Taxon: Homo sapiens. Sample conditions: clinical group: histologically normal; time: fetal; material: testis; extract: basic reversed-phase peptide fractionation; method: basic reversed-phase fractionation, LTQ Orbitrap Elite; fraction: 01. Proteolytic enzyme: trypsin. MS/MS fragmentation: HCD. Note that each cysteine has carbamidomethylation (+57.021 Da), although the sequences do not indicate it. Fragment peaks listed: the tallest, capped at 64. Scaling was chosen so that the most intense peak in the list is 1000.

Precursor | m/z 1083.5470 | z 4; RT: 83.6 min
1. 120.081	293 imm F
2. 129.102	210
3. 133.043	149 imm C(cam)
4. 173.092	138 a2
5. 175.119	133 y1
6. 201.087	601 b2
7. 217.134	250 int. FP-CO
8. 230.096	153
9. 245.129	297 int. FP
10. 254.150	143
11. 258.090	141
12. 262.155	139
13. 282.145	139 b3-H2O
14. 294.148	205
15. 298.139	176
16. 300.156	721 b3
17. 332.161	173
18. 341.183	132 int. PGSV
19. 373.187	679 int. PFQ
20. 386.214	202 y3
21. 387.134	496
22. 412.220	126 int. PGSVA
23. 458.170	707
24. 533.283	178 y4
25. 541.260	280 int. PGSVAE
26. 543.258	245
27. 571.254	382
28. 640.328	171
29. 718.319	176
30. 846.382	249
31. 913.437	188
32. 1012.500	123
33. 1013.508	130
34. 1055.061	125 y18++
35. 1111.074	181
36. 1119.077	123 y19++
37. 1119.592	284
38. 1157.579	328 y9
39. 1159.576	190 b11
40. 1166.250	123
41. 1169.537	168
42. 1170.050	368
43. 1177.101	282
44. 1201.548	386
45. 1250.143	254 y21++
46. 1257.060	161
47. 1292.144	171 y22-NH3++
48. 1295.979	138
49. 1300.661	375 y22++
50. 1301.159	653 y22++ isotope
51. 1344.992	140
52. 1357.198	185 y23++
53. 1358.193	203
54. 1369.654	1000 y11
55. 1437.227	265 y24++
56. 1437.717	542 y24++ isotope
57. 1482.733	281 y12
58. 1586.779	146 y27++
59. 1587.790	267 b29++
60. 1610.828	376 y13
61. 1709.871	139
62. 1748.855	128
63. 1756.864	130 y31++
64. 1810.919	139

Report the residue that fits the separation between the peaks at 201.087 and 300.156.
For a gap of 99.069, the match is valine (V), with residue mass 99.068.

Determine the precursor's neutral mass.
M = (m/z − 1.00728) × 4 = 4330.159 Da.

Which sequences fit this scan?
EAVFPFQPGSVAEVCITFDQANLTVKLPDGYEFKFPNR
Conf.: very high, 99%

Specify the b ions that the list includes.
b2, b3, b11 and b29.

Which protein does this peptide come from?
Galectin-1 (LGALS1, P09382), residues 75 to 112.

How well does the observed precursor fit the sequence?
The deviation from the calculated m/z of 1083.5425 is +4.2 ppm.